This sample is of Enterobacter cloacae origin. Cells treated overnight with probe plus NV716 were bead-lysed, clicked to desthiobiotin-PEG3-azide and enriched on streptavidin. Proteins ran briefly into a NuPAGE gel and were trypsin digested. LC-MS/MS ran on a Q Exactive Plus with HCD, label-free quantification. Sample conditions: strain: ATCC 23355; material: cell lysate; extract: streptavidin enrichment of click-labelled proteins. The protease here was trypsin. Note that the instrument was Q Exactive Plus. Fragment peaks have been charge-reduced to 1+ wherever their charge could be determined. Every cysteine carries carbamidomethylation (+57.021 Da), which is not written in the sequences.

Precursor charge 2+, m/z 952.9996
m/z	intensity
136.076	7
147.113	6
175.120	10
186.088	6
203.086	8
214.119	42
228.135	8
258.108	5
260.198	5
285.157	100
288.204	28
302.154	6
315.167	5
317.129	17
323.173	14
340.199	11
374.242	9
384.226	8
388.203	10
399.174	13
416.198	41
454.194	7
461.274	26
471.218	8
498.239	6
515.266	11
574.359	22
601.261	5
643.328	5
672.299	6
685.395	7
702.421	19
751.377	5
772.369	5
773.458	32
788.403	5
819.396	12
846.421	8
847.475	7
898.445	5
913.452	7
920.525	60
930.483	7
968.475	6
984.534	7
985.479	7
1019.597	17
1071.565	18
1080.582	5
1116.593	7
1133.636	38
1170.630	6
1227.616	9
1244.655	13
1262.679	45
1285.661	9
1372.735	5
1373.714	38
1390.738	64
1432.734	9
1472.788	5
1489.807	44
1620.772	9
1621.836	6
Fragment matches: 147.113 is y1 +K; 260.198 is y2 +I; 374.242 is y3 +N; 461.274 is y4 +S; 574.359 is y5 +L; 702.421 is y6 +Q; 773.458 is y7 +A; 920.525 is y8 +F; 1019.597 is y9 +V; 1133.636 is y10 +N; 1262.679 is y11 +E; 1390.738 is y12 +Q; 1489.807 is y13 +V; 214.119 is b2 +VN; 285.157 is b3 +A; 416.198 is b4 +M; 515.266 is b5 +V; 643.328 is b6 +Q; 772.369 is b7 +E; 985.479 is b9 +NV; 685.395 is y6-NH3; 1372.735 is y12-H2O; 1373.714 is y12-NH3; 1472.788 is y13-NH3; 399.174 is b4-NH3; 498.239 is b5-NH3; 388.203 is a4; 186.088 is int. NA; 203.086 is int. AM; 228.135 is int. VQ; 258.108 is int. QE; 302.154 is int. AMV; 315.167 is int. LSN; 317.129 is int. NAM; 471.218 is int. VQEN
ID: VNAMVQENVFAQLSNIK, confident, 99%
Mass error: +1.1 ppm; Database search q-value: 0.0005; Neutral mass: 1903.985 Da